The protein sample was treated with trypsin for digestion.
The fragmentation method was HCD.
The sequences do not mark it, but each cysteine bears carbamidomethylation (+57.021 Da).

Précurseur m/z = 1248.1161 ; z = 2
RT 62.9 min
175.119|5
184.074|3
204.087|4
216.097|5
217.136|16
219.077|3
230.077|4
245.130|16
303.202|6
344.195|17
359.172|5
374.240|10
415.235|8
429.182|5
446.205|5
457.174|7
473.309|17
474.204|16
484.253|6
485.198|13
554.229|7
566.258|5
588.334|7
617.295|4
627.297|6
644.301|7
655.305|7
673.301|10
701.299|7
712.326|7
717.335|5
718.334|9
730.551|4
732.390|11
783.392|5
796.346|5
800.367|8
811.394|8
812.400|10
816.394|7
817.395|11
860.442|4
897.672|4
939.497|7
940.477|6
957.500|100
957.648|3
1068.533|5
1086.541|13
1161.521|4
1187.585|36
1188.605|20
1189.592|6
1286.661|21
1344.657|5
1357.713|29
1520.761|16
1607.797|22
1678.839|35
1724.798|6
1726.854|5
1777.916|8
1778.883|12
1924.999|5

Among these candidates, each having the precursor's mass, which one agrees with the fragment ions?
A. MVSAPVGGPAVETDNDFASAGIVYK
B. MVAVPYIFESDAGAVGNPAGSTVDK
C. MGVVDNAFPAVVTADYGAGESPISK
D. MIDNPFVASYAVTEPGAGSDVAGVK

MIDNPFVASYAVTEPGAGSDVAGVK, candidate D. Totals of matched b and y ions: 0 for A, 1 for B, 1 for C and 21 for D.

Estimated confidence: very high, 99%
What each peak is:
303.202  y3
374.240  y4
473.309  y5
588.334  y6
732.390  y8
860.442  y10
957.500  y11
1086.541  y12
1187.585  y13
1286.661  y14
1357.713  y15
1520.761  y16
1607.797  y17
1678.839  y18
1777.916  y19
1924.999  y20
1068.533  y22++
245.130  b2
474.204  b4
718.334  b6
817.395  b7
939.497  y11-H2O
940.477  y11-NH3
457.174  b4-NH3
554.229  b5-NH3
701.299  b6-NH3
800.367  b7-NH3
217.136  a2
446.205  a4
216.097  internal-AGS
230.077  internal-DN
344.195  internal-PFV
359.172  internal-NPF
415.235  internal-PFVA
485.198  internal-PGAGSD